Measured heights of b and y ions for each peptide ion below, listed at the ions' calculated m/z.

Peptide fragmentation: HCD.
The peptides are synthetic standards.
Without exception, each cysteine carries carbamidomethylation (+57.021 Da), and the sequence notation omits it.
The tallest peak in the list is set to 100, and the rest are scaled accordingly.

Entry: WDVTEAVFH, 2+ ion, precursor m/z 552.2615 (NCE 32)
156.077|100 y1
302.114|37 b2
303.145|53 y2
402.214|10 y3
473.251|16 y4
502.230|1 b4
602.293|12 y5
703.341|34 y6
802.409|26 y7
917.436|26 y8

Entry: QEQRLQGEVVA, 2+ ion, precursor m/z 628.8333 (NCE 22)
189.123|15 y2
258.108|2 b2
288.192|4 y3
474.256|3 y5
485.241|27 b8++
534.775|100 b9++
584.309|54 b10++
602.314|2 y6
655.352|4 b5
783.411|9 b6
840.432|1 b7
969.475|11 b8
999.558|2 y9
1068.543|22 b9

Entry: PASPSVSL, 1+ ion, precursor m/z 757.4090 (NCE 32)
169.097|18 b2
219.134|15 y2
256.129|62 b3
318.202|10 y3
353.182|51 b4
405.234|4 y4
440.214|32 b5
502.287|100 y5
539.282|25 b6
589.319|24 y6
626.314|11 b7

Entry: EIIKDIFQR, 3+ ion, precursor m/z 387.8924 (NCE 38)
175.119|68 y1
225.627|5 y3++
303.178|100 y2
403.730|10 y6++
450.246|82 y3
563.330|35 y4
599.340|2 b5
678.357|50 y5
806.452|10 y6